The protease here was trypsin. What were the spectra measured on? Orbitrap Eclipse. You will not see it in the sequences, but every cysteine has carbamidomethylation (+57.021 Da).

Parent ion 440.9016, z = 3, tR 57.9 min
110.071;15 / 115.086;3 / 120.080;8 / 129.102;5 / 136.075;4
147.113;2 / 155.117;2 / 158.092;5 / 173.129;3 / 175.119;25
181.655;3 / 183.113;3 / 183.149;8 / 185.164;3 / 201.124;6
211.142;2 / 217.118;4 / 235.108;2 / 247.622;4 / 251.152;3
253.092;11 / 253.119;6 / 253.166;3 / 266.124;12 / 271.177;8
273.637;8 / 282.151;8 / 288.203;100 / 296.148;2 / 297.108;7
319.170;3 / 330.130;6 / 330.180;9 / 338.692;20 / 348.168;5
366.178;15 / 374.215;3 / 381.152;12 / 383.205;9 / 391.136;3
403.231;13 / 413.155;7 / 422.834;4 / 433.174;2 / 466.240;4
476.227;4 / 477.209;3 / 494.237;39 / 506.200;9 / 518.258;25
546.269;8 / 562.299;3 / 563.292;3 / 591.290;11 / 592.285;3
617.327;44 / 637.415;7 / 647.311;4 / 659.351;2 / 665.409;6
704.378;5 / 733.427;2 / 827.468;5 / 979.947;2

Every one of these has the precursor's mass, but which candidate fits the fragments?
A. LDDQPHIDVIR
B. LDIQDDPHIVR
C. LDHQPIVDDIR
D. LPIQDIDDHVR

LDHQPIVDDIR, labeled C. b and y ions with a match: 2 for A, 1 for B, 12 for C and 2 for D.

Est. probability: 99%
Interpreted peaks:
175.119: y1 +R
288.203: y2 +I
403.231: y3 +D
518.258: y4 +D
617.327: y5 +V
827.468: y7 +PI
366.178: b3 +LDH
494.237: b4 +Q
247.622: b4(2+)
591.290: b5 +P
296.148: b5(2+)
704.378: b6 +I
158.092: y1-NH3
271.177: y2-NH3
348.168: b3-H2O
476.227: b4-H2O
477.209: b4-NH3
201.124: a2
466.240: a4
563.292: a5
183.149: int PI-CO
211.142: int PI
253.092: int DH
266.124: int HQ
330.130: int VDD
381.152: int DHQ
110.071: Imm-H